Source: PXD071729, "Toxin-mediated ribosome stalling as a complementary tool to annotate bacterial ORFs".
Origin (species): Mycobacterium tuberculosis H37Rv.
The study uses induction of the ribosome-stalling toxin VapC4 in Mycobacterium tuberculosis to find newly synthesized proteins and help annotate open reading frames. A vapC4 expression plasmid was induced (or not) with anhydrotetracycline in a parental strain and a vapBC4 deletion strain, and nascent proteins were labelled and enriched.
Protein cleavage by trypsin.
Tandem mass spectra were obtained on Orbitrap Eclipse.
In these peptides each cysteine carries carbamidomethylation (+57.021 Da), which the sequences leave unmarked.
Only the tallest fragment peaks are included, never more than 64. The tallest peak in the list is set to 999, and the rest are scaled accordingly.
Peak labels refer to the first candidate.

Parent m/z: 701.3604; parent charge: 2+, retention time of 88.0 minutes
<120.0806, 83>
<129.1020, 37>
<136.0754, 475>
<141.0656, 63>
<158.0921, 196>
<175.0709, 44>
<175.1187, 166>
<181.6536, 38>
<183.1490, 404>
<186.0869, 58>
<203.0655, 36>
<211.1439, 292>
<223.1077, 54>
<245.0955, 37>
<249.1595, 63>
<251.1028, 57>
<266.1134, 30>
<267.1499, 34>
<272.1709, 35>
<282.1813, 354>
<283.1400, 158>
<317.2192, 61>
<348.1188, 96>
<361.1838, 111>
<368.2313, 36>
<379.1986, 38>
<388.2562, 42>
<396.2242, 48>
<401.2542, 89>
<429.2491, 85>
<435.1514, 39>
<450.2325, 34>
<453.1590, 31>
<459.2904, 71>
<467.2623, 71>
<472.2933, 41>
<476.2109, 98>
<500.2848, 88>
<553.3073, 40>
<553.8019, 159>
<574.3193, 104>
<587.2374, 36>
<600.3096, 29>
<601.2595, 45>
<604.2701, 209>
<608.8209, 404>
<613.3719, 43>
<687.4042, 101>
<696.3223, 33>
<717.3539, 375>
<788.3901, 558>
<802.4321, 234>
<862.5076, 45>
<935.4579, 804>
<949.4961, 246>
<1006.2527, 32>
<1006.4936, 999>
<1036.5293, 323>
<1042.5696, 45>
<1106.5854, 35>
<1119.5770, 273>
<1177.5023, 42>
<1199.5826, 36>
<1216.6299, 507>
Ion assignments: y1 175.1187, y3 361.1838, y4 476.2109, y5 604.2701, y6 717.3539, y7 788.3901, y8 935.4579, y9 1006.4936, y10 1119.5770, y11 1216.6299, y11^2+ 608.8209, b2 186.0869, b3 283.1400, b4 396.2242, b5 467.2623, y5-NH3 587.2374, y11-NH3^2+ 600.3096, b3-NH3 266.1134, b4-NH3 379.1986, b5-NH3 450.2325, a2 158.0921, a4 368.2313, int(PL-CO) 183.1490, int(PL) 211.1439, int(APL) 282.1813, int(PLAF) 429.2491, int(PLAFA) 500.2848, int(PLAFAL) 613.3719, imm. F 120.0806
Proposed sequence: NAPLAFALQDADR, probability 99%
Modifications: none | Molecular formula: C61H96N18O20 | Error: +1.0 ppm | Share of listed intensity explained: 69% | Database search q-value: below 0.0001 | Protein: 2-succinyl-5-enolpyruvyl-6-hydroxy-3-cyclohexene-1-carboxylate synthase (menD, P9WK11) | Protein positions: 31-43 | Stretches of unproven order: N1-A2, A11-D12